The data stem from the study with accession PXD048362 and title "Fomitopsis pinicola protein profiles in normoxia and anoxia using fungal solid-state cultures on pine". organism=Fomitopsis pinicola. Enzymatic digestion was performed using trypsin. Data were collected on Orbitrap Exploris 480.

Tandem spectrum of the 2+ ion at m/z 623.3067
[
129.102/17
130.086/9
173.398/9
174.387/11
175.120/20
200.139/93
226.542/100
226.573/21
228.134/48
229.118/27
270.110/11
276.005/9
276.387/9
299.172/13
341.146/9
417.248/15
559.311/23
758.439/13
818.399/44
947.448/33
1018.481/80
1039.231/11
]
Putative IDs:
- NLAESAQDLER: secure
Calculated mass: 1244.5997 Da; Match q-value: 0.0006; Observed mass: 1244.599 Da; Stretches of unproven order: N1-L2, S5-D8, L9-E10
Peak labels:
[
129.102/17 (none)
130.086/9 (none)
173.398/9 (none)
174.387/11 (none)
175.120/20 (y1)
200.139/93 (a2)
226.542/100 (none)
226.573/21 (none)
228.134/48 (b2)
229.118/27 (internal DL)
270.110/11 (none)
276.005/9 (none)
276.387/9 (none)
299.172/13 (b3)
341.146/9 (none)
417.248/15 (y3)
559.311/23 (none)
758.439/13 (none)
818.399/44 (y7)
947.448/33 (y8)
1018.481/80 (y9)
1039.231/11 (none)
]